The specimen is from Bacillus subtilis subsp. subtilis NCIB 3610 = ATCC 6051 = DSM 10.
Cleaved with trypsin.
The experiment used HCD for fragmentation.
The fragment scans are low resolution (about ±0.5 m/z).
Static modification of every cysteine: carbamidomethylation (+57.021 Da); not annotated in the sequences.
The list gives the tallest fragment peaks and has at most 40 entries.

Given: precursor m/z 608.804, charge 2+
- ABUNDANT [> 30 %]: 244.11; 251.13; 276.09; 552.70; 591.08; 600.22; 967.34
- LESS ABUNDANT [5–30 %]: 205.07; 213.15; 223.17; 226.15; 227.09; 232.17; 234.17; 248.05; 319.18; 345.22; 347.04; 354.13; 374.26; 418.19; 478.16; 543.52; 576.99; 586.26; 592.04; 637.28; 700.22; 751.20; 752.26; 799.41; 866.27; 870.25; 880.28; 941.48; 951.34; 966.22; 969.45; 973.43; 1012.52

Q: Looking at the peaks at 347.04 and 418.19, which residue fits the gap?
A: Delta = 71.15; match: alanine (A) (residue mass 71.04).

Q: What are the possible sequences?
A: GM[Oxidation]AAAVNPDAGVK, probability 99%

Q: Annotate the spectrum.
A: 205.07 [b_2], 248.05 [a_3], 276.09 [b_3], 319.18 [a_4], 347.04 [b_4], 374.26 [y_4], 418.19 [b_5], 586.26 [y_6], 600.22 [parent-H2O^2], 700.22 [y_7], 799.41 [y_8], 941.48 [y_10], 1012.52 [y_11]

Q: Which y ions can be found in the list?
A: y4, y6, y7, y8, y10 and y11.

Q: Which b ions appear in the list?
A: b2, b3, b4 and b5.